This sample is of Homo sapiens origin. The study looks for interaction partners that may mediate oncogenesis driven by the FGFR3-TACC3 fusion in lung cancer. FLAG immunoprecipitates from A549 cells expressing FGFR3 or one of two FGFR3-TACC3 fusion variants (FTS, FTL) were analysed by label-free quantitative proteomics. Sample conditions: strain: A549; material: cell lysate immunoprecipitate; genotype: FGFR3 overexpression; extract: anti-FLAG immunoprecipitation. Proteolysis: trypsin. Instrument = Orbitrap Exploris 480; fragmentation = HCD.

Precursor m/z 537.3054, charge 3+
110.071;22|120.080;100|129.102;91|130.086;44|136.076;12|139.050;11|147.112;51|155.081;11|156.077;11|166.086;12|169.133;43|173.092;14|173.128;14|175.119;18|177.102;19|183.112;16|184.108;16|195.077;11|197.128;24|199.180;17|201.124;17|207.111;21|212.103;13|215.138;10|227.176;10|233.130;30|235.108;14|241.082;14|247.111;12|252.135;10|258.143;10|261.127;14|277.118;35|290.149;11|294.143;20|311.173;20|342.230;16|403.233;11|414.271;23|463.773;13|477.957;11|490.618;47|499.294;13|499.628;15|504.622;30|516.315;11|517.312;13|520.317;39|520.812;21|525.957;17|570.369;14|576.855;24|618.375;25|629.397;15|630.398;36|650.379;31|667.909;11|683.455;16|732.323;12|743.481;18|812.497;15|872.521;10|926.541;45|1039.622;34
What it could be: {"NPVM[Oxidation]ILNELRPGLK": 0.99}
Modified residues: oxidation on M4
Elemental formula: C71H124N20O20S
Calculated mass: 1608.9021 Da
Error: -4.8 ppm
Cleavages seen: 11 of 13
Taxon: Homo sapiens
Matched peaks:
110.071;22 unknown|120.080;100 unknown|129.102;91 y1-H2O|130.086;44 y1-NH3|136.076;12 unknown|139.050;11 unknown|147.112;51 y1|155.081;11 unknown|156.077;11 unknown|166.086;12 unknown|169.133;43 unknown|173.092;14 unknown|173.128;14 unknown|175.119;18 unknown|177.102;19 unknown|183.112;16 unknown|184.108;16 a2|195.077;11 b2-NH3|197.128;24 unknown|199.180;17 unknown|201.124;17 unknown|207.111;21 unknown|212.103;13 b2|215.138;10 unknown|227.176;10 unknown|233.130;30 unknown|235.108;14 unknown|241.082;14 unknown|247.111;12 unknown|252.135;10 unknown|258.143;10 unknown|261.127;14 unknown|277.118;35 unknown|290.149;11 unknown|294.143;20 b3-NH3|311.173;20 b3|342.230;16 y6 2+|403.233;11 unknown|414.271;23 y4|463.773;13 y8 2+|477.957;11 unknown|490.618;47 unknown|499.294;13 y13 3+|499.628;15 y13 3+ 13C|504.622;30 unknown|516.315;11 unknown|517.312;13 unknown|520.317;39 y9 2+|520.812;21 unknown|525.957;17 unknown|570.369;14 y5|576.855;24 y10 2+|618.375;25 y11-CH4SO 2+|629.397;15 unknown|630.398;36 unknown|650.379;31 y11 2+|667.909;11 unknown|683.455;16 y6|732.323;12 unknown|743.481;18 unknown|812.497;15 y7|872.521;10 unknown|926.541;45 y8|1039.622;34 y9